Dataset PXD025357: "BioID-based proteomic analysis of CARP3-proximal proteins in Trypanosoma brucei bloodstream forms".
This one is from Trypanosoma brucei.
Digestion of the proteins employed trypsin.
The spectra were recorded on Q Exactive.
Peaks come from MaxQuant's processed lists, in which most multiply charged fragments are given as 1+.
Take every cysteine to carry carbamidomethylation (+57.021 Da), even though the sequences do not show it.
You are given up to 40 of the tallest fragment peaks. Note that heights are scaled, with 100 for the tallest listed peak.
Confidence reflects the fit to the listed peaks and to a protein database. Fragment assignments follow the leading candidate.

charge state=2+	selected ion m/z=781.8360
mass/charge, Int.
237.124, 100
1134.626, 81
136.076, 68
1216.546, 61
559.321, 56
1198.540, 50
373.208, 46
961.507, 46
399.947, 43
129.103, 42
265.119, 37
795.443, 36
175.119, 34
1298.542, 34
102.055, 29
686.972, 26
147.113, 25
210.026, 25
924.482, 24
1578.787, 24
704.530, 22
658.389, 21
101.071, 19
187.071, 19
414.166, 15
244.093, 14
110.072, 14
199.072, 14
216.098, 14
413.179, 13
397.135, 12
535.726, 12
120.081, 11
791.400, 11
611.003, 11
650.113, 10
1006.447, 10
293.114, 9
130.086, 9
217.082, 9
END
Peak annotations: 237.124 is a2 | 136.076 is Imm-Y | 373.208 is y3 | 129.103 is y1-H2O | 265.119 is b2 | 1298.542 is y10 | 102.055 is Imm-E | 147.113 is y1 | 101.071 is Imm-Q | 120.081 is Imm-F | 1006.447 is y8 | 130.086 is y1-NH3
Assignment: TYYENDEFQPEK, probability 90%
Mods: none; Mass error: +0.1 ppm; Matched intensity: 37%; Bond coverage: 4 of 11; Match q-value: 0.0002; Source protein: Dynein heavy chain, putative (Tb11.01.0390, Q384K3); Organism: Trypanosoma brucei; Order not fixed by the main ion series: T1-Y2, Y3-E4, N5-Q9, P10-E11